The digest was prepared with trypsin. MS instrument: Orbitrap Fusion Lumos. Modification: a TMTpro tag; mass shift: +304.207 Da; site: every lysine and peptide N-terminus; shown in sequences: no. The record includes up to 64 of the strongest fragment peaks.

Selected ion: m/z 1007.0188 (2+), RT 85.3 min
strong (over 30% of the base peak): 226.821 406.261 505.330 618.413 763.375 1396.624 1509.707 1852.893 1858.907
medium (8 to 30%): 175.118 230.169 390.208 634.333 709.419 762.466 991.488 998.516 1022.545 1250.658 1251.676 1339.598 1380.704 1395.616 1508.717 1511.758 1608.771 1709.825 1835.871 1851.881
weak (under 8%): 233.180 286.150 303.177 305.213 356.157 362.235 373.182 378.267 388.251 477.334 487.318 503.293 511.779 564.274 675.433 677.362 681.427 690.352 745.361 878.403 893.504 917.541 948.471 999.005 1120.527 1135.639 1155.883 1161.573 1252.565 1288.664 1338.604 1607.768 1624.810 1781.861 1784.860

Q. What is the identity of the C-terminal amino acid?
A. Arginine (R)

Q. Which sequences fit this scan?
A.
  TVLGSMELDEMLSQR [firm, 99%]

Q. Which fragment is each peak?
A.
- 175.118: y1
- 303.177: y2
- 390.208: y3
- 503.293: y4
- 634.333: y5
- 763.375: y6
- 878.403: y7
- 991.488: y8
- 1120.527: y9
- 1338.604: y11
- 1395.616: y12
- 1508.717: y13
- 1607.768: y14
- 406.261: b1
- 505.330: b2
- 618.413: b3
- 675.433: b4
- 762.466: b5
- 893.504: b6
- 1022.545: b7
- 1135.639: b8
- 1250.658: b9
- 286.150: y2-NH3
- 373.182: y3-NH3
- 745.361: y6-H2O
- 487.318: b2-H2O
- 378.267: a1
- 477.334: a2
- 305.213: intact tag
- 1339.598: y11 M+1

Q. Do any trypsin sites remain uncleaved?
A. It has none.

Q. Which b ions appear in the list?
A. b1, b2, b3, b4, b5, b6, b7, b8 and b9.

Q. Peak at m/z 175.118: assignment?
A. The signal at m/z 175.118 corresponds to y1, namely the last residue (R), charge 1+.

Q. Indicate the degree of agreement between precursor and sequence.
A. The theoretical m/z is 1007.0194, which gives an error of -0.6 ppm.